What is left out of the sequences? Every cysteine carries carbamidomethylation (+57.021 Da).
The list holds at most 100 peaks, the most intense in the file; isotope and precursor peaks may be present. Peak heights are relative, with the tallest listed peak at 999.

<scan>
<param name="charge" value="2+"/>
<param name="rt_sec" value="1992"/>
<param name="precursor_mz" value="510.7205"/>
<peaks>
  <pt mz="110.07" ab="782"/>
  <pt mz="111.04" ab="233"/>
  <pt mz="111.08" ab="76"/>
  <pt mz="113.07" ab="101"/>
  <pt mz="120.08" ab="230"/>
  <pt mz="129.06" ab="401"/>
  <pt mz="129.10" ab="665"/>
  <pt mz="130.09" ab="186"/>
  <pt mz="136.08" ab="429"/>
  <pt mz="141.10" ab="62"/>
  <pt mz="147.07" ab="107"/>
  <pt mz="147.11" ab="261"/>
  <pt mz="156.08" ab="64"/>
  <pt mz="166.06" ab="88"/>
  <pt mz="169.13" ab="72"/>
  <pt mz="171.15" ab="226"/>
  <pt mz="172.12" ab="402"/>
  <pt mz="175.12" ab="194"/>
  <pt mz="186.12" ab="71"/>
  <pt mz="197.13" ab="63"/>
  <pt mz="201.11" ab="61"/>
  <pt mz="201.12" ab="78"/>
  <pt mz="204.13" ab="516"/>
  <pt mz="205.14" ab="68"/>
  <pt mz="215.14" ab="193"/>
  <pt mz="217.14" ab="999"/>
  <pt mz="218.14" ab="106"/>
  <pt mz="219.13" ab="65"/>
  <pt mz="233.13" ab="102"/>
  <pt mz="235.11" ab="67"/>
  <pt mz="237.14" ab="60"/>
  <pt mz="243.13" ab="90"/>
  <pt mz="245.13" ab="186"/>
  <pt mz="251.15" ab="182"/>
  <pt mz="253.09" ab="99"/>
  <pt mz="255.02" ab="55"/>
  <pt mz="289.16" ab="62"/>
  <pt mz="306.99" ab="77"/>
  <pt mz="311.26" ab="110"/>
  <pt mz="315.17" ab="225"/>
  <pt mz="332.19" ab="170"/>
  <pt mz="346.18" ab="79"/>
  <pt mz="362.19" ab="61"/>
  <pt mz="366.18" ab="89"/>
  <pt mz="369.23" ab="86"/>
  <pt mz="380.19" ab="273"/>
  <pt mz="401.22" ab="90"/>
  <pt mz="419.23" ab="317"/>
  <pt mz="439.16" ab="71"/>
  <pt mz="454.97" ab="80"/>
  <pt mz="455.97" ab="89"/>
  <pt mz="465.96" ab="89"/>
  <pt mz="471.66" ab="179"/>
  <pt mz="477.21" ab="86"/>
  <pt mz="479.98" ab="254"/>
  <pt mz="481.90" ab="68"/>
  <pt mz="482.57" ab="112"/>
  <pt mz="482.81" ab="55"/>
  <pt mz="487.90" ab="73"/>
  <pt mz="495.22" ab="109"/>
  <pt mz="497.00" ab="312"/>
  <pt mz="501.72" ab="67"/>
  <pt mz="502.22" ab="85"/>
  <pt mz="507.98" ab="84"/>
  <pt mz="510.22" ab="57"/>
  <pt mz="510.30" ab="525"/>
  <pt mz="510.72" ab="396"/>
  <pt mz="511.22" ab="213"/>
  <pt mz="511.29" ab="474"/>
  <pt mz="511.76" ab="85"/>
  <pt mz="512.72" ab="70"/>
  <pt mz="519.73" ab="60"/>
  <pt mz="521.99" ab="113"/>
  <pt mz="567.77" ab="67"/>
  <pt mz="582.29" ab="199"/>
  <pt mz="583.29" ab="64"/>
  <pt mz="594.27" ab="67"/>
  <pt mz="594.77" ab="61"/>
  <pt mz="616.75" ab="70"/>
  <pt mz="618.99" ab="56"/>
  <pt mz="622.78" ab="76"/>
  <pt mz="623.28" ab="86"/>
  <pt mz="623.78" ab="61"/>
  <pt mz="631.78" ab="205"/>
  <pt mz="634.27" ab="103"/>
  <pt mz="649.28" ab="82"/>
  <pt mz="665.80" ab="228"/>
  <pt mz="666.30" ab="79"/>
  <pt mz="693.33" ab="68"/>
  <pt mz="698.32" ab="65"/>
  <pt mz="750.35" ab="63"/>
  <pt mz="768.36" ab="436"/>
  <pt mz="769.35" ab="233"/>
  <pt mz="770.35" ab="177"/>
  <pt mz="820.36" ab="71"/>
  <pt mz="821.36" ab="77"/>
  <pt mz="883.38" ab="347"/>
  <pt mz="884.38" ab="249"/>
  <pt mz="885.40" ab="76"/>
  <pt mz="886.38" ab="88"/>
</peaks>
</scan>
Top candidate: HN(deam)GEYSQGK [firm]
Modified residues: deamidation on N2 | Elemental formula: C42H61N13O17 | Error: -4.3 ppm | Bonds covered: 7 of 8 | Protein match: Cathepsin L2 (CTSV, O60911) | Protein's organism: Homo sapiens | Neutral mass: 1019.426 Da | Stretches of unproven order: G3-E4
Assigned peaks: 110.07 = immonium H, 111.08 = immonium H isotope, 129.10 = y_1-H2O, 130.09 = y_1-NH3, 136.08 = immonium Y, 147.11 = y_1, 186.12 = y_2-H2O, 204.13 = y_2, 205.14 = y_2 isotope, 253.09 = b_2, 315.17 = y_3-NH3, 332.19 = y_3, 401.22 = y_4-H2O, 419.23 = y_4, 439.16 = b_4, 501.72 = precursor-H2O^2, 502.22 = precursor-NH3^2, 510.72 = precursor^2, 582.29 = y_5, 583.29 = y_5 isotope, 693.33 = y_6-H2O, 750.35 = y_7-H2O, 768.36 = y_7, 883.38 = y_8, 884.38 = y_8 isotope

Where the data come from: The biological source of the sample is Homo sapiens. Fragmentation | HCD.